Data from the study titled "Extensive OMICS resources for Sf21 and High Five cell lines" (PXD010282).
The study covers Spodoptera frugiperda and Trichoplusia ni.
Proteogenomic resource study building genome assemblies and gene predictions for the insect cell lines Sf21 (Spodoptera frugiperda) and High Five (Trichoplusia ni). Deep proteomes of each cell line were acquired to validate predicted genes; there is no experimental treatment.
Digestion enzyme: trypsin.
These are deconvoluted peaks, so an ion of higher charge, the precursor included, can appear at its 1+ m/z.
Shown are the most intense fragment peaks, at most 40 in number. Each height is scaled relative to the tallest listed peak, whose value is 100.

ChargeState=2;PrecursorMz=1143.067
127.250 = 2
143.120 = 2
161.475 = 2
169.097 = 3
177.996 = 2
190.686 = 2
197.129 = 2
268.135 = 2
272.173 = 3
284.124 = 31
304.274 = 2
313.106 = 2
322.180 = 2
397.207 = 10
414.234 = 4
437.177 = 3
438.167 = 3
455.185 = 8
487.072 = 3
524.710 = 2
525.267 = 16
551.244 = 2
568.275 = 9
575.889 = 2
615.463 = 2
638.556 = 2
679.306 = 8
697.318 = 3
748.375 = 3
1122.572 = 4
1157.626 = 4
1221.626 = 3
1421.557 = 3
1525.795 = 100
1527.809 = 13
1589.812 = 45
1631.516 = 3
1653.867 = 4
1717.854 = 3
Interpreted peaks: 272.173 is y2; 1122.572 is y9; 1221.626 is y10; 1589.812 is y14; 1717.854 is y15; 455.185 is b5; 568.275 is b6; 1653.867 is y15-CH4SO; 437.177 is b5-H2O; 438.167 is b5-NH3; 551.244 is b6-NH3; 679.306 is b7-NH3; 284.124 is internal-PAD; 397.207 is internal-PADL; 525.267 is internal-PADLQ
Best match: GNPADLQPGDVVEFVM[+15.9949]LTNPR (90%)
PTMs: oxidation on M16; Bond coverage: 6 of 20; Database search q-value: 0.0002; Taxon: Trichoplusia ni; Observed mass: 2284.119 Da; Order taken from the database: G1-D5, P8-V11, E13-N19, P20-R21